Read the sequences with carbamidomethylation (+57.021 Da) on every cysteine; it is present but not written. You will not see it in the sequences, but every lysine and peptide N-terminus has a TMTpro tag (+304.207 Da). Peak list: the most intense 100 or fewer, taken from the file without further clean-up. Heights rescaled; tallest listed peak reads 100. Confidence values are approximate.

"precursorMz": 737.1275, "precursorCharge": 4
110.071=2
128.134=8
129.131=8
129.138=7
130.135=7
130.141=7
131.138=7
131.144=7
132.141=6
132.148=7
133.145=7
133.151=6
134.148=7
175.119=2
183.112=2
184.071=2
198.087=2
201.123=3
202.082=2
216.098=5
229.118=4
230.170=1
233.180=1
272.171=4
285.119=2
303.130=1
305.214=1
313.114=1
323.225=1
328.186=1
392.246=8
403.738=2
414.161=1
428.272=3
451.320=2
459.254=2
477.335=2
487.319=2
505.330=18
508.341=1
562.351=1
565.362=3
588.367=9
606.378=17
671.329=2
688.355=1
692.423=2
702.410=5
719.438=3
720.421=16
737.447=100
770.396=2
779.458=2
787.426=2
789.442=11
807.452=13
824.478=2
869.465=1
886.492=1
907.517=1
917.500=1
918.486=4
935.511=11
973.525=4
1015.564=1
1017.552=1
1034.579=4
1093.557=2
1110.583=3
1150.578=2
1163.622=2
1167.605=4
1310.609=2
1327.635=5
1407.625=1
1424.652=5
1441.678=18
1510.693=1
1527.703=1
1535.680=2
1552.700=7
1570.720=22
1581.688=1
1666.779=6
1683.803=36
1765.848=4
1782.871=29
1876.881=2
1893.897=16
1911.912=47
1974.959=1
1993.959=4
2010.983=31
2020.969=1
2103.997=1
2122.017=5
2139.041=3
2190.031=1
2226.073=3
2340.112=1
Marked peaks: imm. H 110.071, tag reporter 128.134, tag reporter 129.131, tag reporter 129.138, tag reporter 130.135, tag reporter 130.141, tag reporter 131.138, tag reporter 131.144, tag reporter 132.141, tag reporter 132.148, tag reporter 133.145, tag reporter 133.151, tag reporter 134.148, y1 175.119, internal NS-H2O 184.071, internal TN-H2O 198.087, internal VE-CO 201.123, internal NS 202.082, internal TN 216.098, internal VE 229.118, y2 272.171, internal TNS-H2O 285.119, internal TNS 303.130, whole tag 305.214, internal VEV 328.186, b1 392.246, y3 428.272, a2 477.335, b2-H2O 487.319, b2 505.330, b3-H2O 588.367, b3 606.378, y5-NH3 671.329, y5 688.355, a4 692.423, b4-H2O 702.410, b4 720.421, y6-NH3 770.396, a5 779.458, y6 787.426, b5-H2O 789.442, b5 807.452, y7-NH3 869.465, y7 886.492, a6 907.517, b6-H2O 917.500, b6-NH3 918.486, b6 935.511, y8 973.525, b7-NH3 1017.552, b7 1034.579, y9-NH3 1093.557, y9 1110.583, y10-NH3 1150.578, b8 1163.622, y10 1167.605, y11-NH3 1310.609, y11 1327.635, y12-NH3 1424.652, y12 1441.678, y13-H2O 1552.700, y13 1570.720, y14-NH3 1666.779, y14 1683.803, y15-NH3 1765.848, y15 1782.871, y16-H2O 1893.897, y16 1911.912, y17-NH3 1993.959, y17 2010.983, y18-NH3 2122.017, y18 2139.041, y19 2226.073, y20 2340.112
ID: SITNSQVEVLENCGHSVVMERPR (confidence 99%)
Modifications: only the fixed ones
Intensity explained: 79%
Protein match: Monoacylglycerol lipase ABHD6 (Abhd6, Q5XI64)
Protein positions: 292-314
Neutral mass: 2944.481 Da
Order not shown by the fragments: M19-E20

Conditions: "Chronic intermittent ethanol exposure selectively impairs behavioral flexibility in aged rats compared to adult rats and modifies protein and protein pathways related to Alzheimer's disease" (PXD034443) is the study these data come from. The material is from Rattus norvegicus. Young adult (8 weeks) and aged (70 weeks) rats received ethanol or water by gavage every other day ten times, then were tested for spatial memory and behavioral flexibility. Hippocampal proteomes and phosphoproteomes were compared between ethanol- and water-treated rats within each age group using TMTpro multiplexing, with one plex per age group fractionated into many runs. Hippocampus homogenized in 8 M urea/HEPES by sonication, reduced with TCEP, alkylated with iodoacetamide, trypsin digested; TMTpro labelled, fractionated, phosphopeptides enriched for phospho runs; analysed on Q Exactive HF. Sample details: material: hippocampus; time: aged (70 weeks old at start); tmt mix: ethanol gavage and water gavage rats; fraction: 19. The digestion used trypsin. MS instrument: Q Exactive HF.